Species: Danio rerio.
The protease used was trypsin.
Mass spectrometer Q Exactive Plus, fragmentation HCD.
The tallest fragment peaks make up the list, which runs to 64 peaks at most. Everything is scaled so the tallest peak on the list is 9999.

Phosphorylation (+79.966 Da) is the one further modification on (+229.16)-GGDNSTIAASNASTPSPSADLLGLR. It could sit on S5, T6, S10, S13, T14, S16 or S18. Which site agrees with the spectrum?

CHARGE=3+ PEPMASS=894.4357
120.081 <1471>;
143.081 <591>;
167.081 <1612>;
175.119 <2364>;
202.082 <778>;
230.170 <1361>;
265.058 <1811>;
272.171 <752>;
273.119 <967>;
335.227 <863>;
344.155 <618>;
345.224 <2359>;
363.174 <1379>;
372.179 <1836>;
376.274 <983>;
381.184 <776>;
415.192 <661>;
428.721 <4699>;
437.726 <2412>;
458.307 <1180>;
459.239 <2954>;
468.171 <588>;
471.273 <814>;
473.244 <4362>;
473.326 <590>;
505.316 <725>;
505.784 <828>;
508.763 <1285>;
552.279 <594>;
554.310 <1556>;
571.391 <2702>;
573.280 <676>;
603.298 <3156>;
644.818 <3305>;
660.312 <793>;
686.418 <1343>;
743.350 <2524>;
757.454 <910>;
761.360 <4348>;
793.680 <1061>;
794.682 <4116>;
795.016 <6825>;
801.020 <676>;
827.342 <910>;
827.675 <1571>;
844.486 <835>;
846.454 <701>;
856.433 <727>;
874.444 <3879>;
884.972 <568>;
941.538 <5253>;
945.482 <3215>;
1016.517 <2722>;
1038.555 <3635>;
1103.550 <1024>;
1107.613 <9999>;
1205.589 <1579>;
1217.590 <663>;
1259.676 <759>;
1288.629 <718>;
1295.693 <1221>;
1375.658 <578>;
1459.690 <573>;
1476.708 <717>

The site is S16, that is, (+229.16)-GGDNSTIAASNASTPS(+79.97)PSADLLGLR. S16 fits y11^2+ at 603.298, y11 at 1205.589 and b14 at 1476.708; the alternative, T14, fails to. The signal assigned to y9^2+ at 471.273, y8 at 844.486 and y9 at 941.538 is compatible with S16 and not with S18. ion(s): y11^2+ at 603.298, y11 at 1205.589 and b14 at 1476.708 | fits: S16 | does not fit: S13.

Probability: 99%
What each peak is:
internal AA	143.081
y1	175.119
internal NS	202.082
whole tag	230.170
internal PS(+79.97)	265.058
internal ASN	273.119
internal AASN	344.155
y3	345.224
y4	458.307
b3	459.239
y9^2+	471.273
y10-H3PO4^2+	505.784
y11-H3PO4^2+	554.310
y5	571.391
b4	573.280
y11^2+	603.298
y12-H2O^2+	644.818
b5	660.312
y6	686.418
b6-H2O	743.350
y7	757.454
b6	761.360
y8	844.486
a7	846.454
b7-H2O	856.433
b7	874.444
y9	941.538
b8	945.482
b9	1016.517
b10	1103.550
y11-H3PO4	1107.613
y11	1205.589
b11	1217.590
b12	1288.629
y13-H3PO4	1295.693
b13	1375.658
b14-NH3	1459.690
b14	1476.708